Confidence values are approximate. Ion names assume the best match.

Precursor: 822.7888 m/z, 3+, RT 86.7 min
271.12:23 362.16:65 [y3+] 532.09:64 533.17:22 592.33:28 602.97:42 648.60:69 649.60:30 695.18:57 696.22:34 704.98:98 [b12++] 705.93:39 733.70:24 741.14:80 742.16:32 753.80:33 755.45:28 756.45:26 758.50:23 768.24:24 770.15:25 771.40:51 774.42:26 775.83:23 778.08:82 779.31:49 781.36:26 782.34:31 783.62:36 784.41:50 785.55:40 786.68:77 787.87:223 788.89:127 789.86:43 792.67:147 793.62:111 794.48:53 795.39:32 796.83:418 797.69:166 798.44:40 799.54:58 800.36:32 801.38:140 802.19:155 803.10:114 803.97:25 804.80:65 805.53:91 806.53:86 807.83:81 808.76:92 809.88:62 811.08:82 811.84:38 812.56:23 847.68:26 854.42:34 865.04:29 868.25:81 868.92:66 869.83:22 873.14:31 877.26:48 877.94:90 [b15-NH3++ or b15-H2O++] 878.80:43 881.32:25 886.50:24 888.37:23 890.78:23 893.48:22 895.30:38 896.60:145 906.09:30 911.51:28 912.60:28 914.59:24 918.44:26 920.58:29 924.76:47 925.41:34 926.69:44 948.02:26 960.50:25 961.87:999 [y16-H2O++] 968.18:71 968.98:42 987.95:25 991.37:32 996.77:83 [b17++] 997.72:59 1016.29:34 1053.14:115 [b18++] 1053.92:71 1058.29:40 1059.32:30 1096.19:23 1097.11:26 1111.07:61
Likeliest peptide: (cam)-AVQAVLRNLC(cam)LLYSLYGISQK
Confidence in the match: 70%
Measured neutral mass: 2465.345 Da

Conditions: The sample: material: liver. Protease: trypsin. The spectra were recorded with CID fragmentation. Fragment tolerance: 0.5 m/z.